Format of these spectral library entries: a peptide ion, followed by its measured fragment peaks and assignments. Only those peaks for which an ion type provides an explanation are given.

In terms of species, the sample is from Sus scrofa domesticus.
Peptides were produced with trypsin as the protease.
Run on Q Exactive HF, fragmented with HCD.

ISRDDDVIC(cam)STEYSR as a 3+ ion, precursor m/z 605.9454
133.043	13	imm(C(cam))
136.076	2	imm(Y)
158.092	3	y1-NH3
175.120	11	y1
220.075	3	internal-C(cam)S-CO
231.098	2	internal-TE
245.125	5	y2-NH3
248.071	3	internal-C(cam)S
262.151	5	y2
274.123	3	internal-IC(cam)
351.657	5	b6++
408.189	3	y3-NH3
425.215	22	y3
442.683	2	y7-H2O++
451.689	4	y7++
478.159	2	internal-C(cam)STE
536.250	3	y4-H2O
554.258	17	y4
587.283	6	b5
637.294	3	y5-H2O
655.304	25	y5
684.300	5	b6-H2O
702.306	100	b6
724.326	3	y6-H2O
742.337	54	y6
773.382	5	a7
783.366	2	b7-H2O
801.375	87	b7
902.368	69	y7
914.459	29	b8
1015.449	8	y8
How sure: almost certain, 99%